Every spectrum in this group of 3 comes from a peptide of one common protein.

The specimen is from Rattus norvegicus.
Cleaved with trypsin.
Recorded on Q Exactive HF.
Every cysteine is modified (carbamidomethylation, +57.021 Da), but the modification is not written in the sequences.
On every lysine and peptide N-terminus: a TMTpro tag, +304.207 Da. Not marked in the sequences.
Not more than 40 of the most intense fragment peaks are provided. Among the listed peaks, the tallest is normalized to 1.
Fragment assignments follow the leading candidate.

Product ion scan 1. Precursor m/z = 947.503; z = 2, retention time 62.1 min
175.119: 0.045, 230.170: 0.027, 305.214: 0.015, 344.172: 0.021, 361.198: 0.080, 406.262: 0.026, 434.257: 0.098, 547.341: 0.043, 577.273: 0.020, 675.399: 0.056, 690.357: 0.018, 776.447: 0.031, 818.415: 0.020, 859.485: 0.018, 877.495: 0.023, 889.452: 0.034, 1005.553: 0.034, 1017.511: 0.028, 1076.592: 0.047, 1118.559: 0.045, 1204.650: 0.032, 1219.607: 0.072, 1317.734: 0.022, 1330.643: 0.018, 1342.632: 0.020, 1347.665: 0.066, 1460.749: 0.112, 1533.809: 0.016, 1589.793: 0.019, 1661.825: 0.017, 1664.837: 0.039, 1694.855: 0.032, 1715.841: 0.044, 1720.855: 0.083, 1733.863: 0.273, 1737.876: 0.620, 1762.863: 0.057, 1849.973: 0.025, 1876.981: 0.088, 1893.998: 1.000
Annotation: y(1) at 175.119, cleaved tag at 305.214, y(2)-NH3 at 344.172, y(2) at 361.198, a(1) at 406.262, b(1) at 434.257, b(2) at 547.341, y(4) at 577.273, b(3) at 675.399, y(5) at 690.357, b(4) at 776.447, y(6) at 818.415, b(5)-H2O at 859.485, b(5) at 877.495, y(7) at 889.452, b(6) at 1005.553, y(8) at 1017.511, b(7) at 1076.592, y(9) at 1118.559, b(8) at 1204.650, y(10) at 1219.607, b(9) at 1317.734, y(11)-NH3 at 1330.643, y(11) at 1347.665, y(12) at 1460.749, b(11) at 1533.809, prec at 1893.998
Top hit: ELQTTQAQLSEWR - very high, 99%

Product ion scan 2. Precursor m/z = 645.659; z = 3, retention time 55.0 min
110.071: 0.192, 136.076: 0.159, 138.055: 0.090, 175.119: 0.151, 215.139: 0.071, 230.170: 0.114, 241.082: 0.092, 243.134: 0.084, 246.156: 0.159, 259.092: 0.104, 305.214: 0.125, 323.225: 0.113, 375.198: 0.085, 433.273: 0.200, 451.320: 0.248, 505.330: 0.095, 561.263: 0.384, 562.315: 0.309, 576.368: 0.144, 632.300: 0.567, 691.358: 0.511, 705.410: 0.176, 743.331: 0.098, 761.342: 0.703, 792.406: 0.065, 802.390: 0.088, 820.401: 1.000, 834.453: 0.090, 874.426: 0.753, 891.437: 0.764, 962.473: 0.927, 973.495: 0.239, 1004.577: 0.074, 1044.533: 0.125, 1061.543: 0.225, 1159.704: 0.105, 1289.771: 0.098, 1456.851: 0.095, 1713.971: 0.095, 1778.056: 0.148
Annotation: y(1) at 175.119, internal LE-CO at 215.139, internal EE-H2O at 241.082, internal LE at 243.134, y(2) at 246.156, internal EE at 259.092, cleaved tag at 305.214, y(3) at 375.198, b(1) at 433.273, y(5) at 561.263, b(2) at 562.315, y(6) at 632.300, b(3) at 691.358, y(7)-H2O at 743.331, y(7) at 761.342, a(4) at 792.406, b(4)-H2O at 802.390, b(4) at 820.401, y(8) at 874.426, b(5) at 891.437, b(6) at 962.473, y(9) at 973.495, y(10) at 1044.533, b(7) at 1061.543
Top hit: QEEEAAVLEAGEEAR - very high, 99%
Further peaks fit a co-eluting peptide: SIAEEQYSDLEKEK, charge 4, m/z 646.11; its peaks: y(1) at 451.320, b(2) at 505.330, b(3) at 576.368, b(4) at 705.410, b(5) at 834.453, y(7) at 1456.851

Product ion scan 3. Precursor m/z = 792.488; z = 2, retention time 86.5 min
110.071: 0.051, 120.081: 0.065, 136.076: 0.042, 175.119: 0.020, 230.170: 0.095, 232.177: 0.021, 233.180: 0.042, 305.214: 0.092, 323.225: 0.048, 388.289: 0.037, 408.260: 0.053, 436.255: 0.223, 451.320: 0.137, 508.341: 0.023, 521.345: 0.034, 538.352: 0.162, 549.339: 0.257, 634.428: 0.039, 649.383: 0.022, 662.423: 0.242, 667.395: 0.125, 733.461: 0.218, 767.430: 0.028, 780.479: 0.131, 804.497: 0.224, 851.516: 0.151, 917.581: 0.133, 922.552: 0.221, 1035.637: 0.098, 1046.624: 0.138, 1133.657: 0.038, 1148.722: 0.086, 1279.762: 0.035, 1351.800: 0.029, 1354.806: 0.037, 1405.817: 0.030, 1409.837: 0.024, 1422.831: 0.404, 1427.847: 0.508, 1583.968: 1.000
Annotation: cleaved tag at 305.214, a(1) at 408.260, b(1) at 436.255, y(1) at 451.320, a(2) at 521.345, y(2) at 538.352, b(2) at 549.339, a(3) at 634.428, y(3)-H2O at 649.383, b(3) at 662.423, y(3) at 667.395, b(4) at 733.461, y(4) at 780.479, b(5) at 804.497, y(5) at 851.516, b(6) at 917.581, y(6) at 922.552, y(7) at 1035.637, b(7) at 1046.624, b(8) at 1133.657, y(8) at 1148.722, prec at 1583.968
Top hit: MLIAALESK - very high, 99%

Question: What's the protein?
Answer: Myosin heavy chain 14 (Myh14, A0A8I6A9A3).